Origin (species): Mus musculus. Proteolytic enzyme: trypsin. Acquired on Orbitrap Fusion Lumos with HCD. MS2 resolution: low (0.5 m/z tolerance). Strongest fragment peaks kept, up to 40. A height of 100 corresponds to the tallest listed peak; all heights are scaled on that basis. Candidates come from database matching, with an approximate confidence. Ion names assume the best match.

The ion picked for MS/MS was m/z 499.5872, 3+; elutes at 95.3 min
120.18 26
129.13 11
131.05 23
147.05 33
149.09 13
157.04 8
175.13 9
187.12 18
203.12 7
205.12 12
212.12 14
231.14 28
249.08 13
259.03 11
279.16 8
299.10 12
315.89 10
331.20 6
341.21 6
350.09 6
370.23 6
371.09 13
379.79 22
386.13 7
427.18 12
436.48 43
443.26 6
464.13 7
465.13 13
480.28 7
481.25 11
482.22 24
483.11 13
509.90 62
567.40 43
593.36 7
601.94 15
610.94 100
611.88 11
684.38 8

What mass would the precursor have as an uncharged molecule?
Take the m/z, subtract 1.00728, multiply what remains by 3, and you get 1495.740 Da.

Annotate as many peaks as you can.
610.94: y(10)++, 509.90: y(8)++, 436.48: y(7)++, 567.40: y(9)++, 120.18: F immonium, 379.79: y(6)++, 601.94: y(10)-H2O++, 249.08: a(2), 259.03: b(2)-H2O, 315.89: y(5)++, 175.13: y(1), 684.38: y(11)++, 443.26: y(3)-NH3, 331.20: y(2), 370.23: b(6)++

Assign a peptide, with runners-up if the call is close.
{"EFSDFIQAVERR": "high, 99%"}

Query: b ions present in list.
b6.

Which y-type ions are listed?
y1, y2, y5, y6, y7, y8, y9, y10 and y11.

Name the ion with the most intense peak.
The identity of the m/z 610.94 peak is y(10)++: the last 10 residues (SDFIQAVERR), charge 2+.

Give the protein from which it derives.
Protein strawberry notch homolog 1 (Sbno1, Q689Z5), residues 500 to 511.